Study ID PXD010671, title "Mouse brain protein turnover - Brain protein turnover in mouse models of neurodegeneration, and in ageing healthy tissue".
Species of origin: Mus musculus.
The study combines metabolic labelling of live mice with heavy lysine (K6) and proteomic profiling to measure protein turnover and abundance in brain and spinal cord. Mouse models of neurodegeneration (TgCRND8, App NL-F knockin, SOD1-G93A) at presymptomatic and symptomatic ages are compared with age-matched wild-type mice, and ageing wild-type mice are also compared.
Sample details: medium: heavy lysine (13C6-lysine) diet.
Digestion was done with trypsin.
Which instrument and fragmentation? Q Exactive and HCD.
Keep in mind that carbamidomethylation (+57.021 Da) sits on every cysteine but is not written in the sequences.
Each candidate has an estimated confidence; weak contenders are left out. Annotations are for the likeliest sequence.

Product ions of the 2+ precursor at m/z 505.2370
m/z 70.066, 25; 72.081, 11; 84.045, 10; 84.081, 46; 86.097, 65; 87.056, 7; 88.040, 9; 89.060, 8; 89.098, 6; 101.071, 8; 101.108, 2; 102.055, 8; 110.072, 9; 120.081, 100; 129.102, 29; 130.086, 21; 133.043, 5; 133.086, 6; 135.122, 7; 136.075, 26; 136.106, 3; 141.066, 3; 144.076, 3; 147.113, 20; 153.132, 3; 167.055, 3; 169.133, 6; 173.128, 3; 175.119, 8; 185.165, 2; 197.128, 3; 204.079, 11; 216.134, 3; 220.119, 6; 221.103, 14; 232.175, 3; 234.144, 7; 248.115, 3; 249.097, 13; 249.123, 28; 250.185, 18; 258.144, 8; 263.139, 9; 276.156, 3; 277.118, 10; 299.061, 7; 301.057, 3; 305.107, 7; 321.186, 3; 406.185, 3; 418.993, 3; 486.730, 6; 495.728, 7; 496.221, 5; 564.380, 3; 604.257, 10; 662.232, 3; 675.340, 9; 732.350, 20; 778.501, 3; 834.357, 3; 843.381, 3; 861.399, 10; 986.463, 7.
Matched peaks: 153.132 (y1 +K[Label:13C(6)]) | 250.185 (y2 +P) | 675.340 (y5 +DFY) | 135.122 (y1-H2O) | 136.106 (y1-NH3) | 232.175 (y2-H2O) | 87.056 (a1) | 144.076 (a2) | 70.066 (P immonium) | 88.040 (D immonium) | 120.081 (F immonium) | 136.075 (Y immonium)
Possible peptides:
- NGYDFYPK[Label:13C(6)], 0.40
Measured neutral mass: 1008.459 Da